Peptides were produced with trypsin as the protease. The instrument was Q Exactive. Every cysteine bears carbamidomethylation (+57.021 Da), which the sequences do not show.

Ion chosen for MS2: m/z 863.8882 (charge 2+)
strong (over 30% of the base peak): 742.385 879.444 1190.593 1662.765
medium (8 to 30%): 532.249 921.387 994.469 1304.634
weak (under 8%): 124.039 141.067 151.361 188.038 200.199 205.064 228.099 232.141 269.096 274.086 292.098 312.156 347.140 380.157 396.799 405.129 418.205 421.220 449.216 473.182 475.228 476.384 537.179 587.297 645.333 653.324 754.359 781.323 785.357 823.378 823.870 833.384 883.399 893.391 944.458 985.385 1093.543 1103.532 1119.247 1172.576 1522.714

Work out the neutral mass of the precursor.
Result 1725.762 Da; calc: (m/z − 1.00728) × 2.

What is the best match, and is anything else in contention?
GM[Oxidation]SMNPVDHPLGGGEGR
Estimated probability: 0.99

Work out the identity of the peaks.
[(232.14, "y2 +GR"), (418.21, "y4 +GE"), (475.23, "y5 +G"), (532.25, "y6 +G"), (645.33, "y7 +L"), (742.39, "y8 +P"), (879.44, "y9 +H"), (994.47, "y10 +D"), (1093.54, "y11 +V"), (1190.59, "y12 +P"), (1304.63, "y13 +N"), (1522.71, "y15 +SM"), (205.06, "b2 +GM[Oxidation]"), (292.10, "b3 +S"), (537.18, "b5 +MN"), (985.39, "b9"), (1172.58, "y12-H2O"), (141.07, "b2-CH4SO"), (228.10, "b3-CH4SO"), (274.09, "b3-H2O"), (405.13, "b4-H2O"), (473.18, "b5-CH4SO"), (921.39, "b9-CH4SO"), (312.16, "internal PVD"), (449.22, "internal PVDH")]

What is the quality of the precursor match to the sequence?
The computed m/z is 863.8854; the error is therefore +3.2 ppm.

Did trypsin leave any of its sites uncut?
No, none.

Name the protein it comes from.
Large ribosomal subunit protein uL2 (rplB, A0A0B7GXP4, Treponema phagedenis), residues 222 to 238.